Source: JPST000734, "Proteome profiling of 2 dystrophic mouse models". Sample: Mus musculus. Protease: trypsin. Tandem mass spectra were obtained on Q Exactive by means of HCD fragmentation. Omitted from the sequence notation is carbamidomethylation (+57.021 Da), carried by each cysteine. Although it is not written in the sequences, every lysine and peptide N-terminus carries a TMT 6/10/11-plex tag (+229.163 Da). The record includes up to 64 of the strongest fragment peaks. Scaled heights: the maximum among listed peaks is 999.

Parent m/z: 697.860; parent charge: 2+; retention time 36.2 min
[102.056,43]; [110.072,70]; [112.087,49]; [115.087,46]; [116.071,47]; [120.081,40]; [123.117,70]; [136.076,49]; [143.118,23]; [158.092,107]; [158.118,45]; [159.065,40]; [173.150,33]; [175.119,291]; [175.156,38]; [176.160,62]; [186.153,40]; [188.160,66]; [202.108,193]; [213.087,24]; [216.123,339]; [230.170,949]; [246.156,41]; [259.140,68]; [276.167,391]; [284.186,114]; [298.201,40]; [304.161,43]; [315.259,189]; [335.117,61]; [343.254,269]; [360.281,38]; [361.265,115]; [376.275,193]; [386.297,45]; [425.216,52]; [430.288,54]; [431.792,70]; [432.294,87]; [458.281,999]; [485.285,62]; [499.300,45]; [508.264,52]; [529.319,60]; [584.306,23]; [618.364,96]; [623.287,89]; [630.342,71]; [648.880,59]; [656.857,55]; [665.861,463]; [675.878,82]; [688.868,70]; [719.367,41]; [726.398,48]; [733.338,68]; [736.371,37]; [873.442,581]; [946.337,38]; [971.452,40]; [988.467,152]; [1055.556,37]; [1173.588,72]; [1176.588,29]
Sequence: LN[Deamidated]AM[Oxidation]NISETR
Probability: 99%
Next best: none close
Calculated mass: 1393.7074 Da; Explained intensity: 61%; Bonds covered: 6 of 9; Measured neutral mass: 1393.705 Da; Order not fixed by the main ion series: N5-E8
Interpreted peaks: y1 (175.119), y2 (276.167), y6 (719.367), b1 (343.254), b2 (458.281), b3 (529.319), y1-17 (158.092), y2-17 (259.140), y8-64 (873.442), y9-64 (988.467), b5-64 (726.398), b8-64 (1055.556), a1 (315.259), a2 (430.288), precursor-64(2+) (665.861), imm(E) (102.056), imm(R-17) (112.087), tag ion (230.170)